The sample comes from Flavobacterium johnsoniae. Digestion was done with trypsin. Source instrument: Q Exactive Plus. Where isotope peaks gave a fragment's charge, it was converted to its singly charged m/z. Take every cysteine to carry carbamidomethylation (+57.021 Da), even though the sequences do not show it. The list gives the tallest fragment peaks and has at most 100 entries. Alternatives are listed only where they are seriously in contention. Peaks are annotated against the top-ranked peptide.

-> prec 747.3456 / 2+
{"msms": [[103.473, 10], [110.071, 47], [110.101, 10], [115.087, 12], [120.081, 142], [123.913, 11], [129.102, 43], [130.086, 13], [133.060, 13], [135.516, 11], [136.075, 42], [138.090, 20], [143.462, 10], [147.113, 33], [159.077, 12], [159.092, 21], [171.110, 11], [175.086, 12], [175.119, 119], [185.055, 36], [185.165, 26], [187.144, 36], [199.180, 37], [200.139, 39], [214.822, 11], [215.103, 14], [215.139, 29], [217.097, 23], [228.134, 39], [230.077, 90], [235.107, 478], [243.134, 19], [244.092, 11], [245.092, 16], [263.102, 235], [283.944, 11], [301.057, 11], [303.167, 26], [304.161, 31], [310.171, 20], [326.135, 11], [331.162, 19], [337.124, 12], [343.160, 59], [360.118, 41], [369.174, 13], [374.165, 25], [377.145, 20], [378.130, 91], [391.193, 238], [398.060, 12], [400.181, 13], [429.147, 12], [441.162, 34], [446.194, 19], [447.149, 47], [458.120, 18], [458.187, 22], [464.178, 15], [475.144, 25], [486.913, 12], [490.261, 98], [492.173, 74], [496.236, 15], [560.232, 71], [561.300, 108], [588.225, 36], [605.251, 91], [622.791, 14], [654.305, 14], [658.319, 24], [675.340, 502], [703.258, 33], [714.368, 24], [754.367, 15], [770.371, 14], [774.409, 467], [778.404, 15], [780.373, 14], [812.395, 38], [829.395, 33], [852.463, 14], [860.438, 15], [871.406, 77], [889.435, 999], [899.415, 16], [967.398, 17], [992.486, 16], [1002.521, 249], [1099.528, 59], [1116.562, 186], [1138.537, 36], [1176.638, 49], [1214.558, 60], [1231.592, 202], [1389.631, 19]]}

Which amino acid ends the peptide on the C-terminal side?
Arginine, written R.

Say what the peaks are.
889.44: y8
675.34: y6
235.11: a2
774.41: y7
1002.52: y9
391.19: y3
263.10: b2
1231.59: y11
1116.56: y10
120.08: imm. F
175.12: y1
561.30: y5
490.26: y4
378.13: b3
605.25: b5
230.08: int DN
492.17: b4
1214.56: y11-NH3
1099.53: y10-NH3
343.16: int DNL
360.12: b3-H2O
200.14: int NL-CO
228.13: int NL
588.23: b5-NH3
703.26: b6-NH3
304.16: y2
374.17: y3-NH3
475.14: b4-NH3
658.32: y6-NH3
458.19: int DNLD
377.15: int FDN
245.09: b2-H2O
464.18: a4
215.10: int DV
400.18: int DVNA

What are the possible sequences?
DFDNLDVNAVSER
Chance of being right: 99%
Not ruled out: none found

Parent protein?
SH3, type 3 domain protein (Fjoh_4710, A5FAQ4), residues 182 to 194.